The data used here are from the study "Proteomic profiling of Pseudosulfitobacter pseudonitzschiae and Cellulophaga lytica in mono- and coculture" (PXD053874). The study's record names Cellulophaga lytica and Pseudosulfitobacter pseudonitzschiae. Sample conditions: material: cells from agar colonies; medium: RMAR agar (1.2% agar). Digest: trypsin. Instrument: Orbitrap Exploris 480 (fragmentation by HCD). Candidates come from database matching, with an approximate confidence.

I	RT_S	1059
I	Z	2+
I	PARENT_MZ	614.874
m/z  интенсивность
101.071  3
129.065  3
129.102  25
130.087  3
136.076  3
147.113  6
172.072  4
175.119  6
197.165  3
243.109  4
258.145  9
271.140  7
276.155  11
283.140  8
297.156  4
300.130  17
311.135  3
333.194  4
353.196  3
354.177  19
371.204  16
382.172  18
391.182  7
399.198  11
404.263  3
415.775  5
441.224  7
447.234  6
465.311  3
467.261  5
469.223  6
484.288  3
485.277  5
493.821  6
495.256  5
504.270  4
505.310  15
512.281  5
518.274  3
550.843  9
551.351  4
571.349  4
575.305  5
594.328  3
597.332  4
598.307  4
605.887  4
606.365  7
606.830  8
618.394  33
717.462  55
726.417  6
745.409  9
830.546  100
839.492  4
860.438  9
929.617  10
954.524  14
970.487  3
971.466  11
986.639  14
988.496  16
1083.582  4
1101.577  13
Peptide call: GANGVIVITTKR
Probability correct: 0.99
Calculated monoisotopic mass: 1227.7299 Da
Explained intensity: 58%
Bond coverage: 9 of 11
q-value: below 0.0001
Protein match: TonB-dependent receptor plug (Celly_0667, F0RBA0)
Observed mass: 1227.733 Da
Order not shown by the fragments: G1-A2, T10-K11
Peak assignments: 101.071 is a2, 129.065 is b2, 172.072 is internal NG, 175.119 is y1, 243.109 is b3, 271.140 is internal NGV, 300.130 is b4, 371.204 is a5, 382.172 is b5-NH3, 399.198 is b5, 404.263 is y3, 415.775 is y7^2, 465.311 is y8^2, 484.288 is a6, 493.821 is y9^2, 495.256 is b6-NH3, 505.310 is y4, 512.281 is b6, 550.843 is y10^2, 594.328 is b7-NH3, 606.365 is precursor-NH3^2, 618.394 is y5, 717.462 is y6, 830.546 is y7, 929.617 is y8, 986.639 is y9
Likely interfering peptide: KIQDGLAIDEK, charge 2, m/z 615.34; its peaks: 147.113 is y1, 276.155 is y2, 391.182 is y3, 504.270 is y4, 575.305 is y5, 726.417 is b7, 745.409 is y7, 860.438 is y8, 954.524 is b9, 988.496 is y9, 1101.577 is y10